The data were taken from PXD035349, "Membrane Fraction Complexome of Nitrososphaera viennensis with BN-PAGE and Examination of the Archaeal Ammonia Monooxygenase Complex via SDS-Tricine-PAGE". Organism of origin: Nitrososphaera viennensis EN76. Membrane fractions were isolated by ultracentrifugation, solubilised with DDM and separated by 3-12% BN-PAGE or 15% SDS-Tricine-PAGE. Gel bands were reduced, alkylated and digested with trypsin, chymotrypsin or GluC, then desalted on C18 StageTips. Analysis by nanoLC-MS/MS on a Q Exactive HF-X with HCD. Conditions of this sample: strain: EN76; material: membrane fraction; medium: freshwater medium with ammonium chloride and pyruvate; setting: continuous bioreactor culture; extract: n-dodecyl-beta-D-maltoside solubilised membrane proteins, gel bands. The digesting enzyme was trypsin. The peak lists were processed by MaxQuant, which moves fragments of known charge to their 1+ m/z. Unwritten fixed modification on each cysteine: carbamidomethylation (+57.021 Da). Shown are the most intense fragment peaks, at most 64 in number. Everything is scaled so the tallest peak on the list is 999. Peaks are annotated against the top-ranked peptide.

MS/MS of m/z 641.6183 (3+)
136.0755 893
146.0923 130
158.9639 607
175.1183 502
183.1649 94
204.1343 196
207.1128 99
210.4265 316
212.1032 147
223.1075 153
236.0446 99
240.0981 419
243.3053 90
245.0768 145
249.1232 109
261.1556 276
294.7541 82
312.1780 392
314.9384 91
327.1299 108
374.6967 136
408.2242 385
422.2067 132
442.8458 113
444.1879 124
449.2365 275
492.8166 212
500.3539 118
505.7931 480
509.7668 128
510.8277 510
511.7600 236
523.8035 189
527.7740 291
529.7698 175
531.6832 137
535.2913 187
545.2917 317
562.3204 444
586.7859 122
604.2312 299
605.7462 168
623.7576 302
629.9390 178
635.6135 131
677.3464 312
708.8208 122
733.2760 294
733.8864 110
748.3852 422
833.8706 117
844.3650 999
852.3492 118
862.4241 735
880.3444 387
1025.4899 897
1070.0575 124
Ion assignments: 136.0755 immonium Y, 175.1183 y1, 240.0981 b2-17, 245.0768 DE internal, 312.1780 y2, 327.1299 b3-17, 374.6967 y6^2, 449.2365 y3, 545.2917 y4-17, 562.3204 y4, 586.7859 y9^2, 604.2312 b5-18, 635.6135 prec-18^3, 677.3464 y5, 708.8208 y11^2, 733.2760 b6-18, 748.3852 y6, 833.8706 y13^2, 862.4241 y7, 880.3444 b7-18, 1025.4899 y8
Proposed sequence: QQSYDEFYNADLHHR - almost certain
Molecular formula: C84H115N25O28
Precursor mass error: -0.7 ppm
Intensity explained: 49%
Backbone bonds with an ion: 11 of 14